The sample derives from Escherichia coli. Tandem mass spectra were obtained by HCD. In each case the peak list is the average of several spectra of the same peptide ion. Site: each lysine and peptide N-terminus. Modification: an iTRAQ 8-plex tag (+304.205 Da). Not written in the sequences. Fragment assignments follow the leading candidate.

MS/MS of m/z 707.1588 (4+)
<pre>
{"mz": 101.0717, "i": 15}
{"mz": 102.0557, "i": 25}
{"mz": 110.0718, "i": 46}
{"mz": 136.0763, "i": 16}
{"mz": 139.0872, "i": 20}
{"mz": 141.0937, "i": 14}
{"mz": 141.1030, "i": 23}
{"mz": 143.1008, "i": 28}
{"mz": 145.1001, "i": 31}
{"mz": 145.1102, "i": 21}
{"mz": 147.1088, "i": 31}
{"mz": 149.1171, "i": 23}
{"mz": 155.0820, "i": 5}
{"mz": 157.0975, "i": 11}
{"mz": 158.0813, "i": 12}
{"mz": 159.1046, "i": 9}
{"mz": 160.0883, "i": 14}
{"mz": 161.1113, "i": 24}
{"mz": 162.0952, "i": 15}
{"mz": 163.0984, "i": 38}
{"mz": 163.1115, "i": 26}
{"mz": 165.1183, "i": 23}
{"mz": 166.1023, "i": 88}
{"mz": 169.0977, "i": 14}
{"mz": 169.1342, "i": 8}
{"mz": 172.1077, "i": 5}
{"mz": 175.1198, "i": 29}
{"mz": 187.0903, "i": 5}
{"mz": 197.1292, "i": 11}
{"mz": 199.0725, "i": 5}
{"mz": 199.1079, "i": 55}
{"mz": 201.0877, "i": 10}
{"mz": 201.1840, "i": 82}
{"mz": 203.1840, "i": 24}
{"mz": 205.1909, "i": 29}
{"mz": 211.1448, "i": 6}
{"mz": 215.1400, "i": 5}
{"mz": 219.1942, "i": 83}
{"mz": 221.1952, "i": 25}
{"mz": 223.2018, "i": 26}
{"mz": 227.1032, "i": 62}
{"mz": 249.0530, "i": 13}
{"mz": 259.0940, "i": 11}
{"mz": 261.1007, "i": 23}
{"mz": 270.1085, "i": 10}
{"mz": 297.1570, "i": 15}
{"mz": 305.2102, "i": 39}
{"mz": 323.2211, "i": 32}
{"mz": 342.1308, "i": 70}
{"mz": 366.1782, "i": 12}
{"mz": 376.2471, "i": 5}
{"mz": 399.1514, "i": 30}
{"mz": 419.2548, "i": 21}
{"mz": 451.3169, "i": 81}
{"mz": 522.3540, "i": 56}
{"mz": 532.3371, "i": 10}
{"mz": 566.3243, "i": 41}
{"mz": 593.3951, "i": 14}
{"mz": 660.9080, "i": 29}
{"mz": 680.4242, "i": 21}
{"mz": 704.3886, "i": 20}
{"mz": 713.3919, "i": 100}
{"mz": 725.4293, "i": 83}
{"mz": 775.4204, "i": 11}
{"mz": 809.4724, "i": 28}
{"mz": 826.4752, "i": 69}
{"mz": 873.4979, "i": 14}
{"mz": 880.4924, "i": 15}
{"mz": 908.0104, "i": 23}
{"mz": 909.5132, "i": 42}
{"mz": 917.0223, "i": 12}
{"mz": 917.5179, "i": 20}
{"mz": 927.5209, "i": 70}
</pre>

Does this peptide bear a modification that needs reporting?
None to report.

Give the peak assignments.
451.3169,y1+
522.3540,y2+
593.3951,y3+
680.4242,y4+
809.4724,y5+
880.4924,y6+
419.2548,b1+
532.3371,b2+
704.3886,b4+
775.4204,b5+
660.9080,b7++
725.4293,b8++
873.4979,b11++
917.0223,b12++
908.0104,b12-H2O++
297.1570,internal-PAQ
101.0717,imm. Q
102.0557,imm. E
305.2102,cleaved tag
917.5179,b12++ isotope

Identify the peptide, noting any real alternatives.
NIGDALKEPAQSLAESAAK 99%

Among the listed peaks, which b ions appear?
b1, b2, b4, b5, b7, b8, b11 and b12.

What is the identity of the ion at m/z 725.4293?
It is b8++ at m/z 725.4293: the first 8 residues (NIGDALKE), charge 2+.

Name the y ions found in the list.
y1, y2, y3, y4, y5 and y6.